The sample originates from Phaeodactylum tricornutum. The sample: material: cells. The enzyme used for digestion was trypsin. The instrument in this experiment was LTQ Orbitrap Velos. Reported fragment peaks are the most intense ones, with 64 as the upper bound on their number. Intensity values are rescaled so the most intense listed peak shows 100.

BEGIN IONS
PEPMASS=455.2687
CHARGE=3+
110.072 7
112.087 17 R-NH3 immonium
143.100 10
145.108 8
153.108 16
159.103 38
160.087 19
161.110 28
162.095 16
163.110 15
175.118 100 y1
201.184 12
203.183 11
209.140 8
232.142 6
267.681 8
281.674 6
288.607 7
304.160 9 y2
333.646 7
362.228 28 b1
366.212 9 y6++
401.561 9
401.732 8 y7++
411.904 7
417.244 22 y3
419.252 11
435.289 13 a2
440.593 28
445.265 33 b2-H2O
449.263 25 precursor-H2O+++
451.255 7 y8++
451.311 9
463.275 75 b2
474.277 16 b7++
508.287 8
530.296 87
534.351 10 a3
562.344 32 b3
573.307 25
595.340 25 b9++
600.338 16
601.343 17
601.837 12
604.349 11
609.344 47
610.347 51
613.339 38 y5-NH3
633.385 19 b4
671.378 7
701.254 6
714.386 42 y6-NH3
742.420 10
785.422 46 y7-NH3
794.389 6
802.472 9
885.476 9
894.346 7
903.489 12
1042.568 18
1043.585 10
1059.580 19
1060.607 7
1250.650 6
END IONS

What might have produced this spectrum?
  (+304.21)-GTVATGRIER - 99%

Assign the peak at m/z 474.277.
For m/z 474.277, the assignment is b7++: the first 7 residues (GTVATGR), charge 2+.

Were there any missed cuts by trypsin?
1 found, after R7.

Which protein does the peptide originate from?
Elongation factor Tu, chloroplastic (tufA, A0T0K6), residues 235 to 244.

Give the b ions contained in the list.
b1, b2, b3, b4, b7 and b9.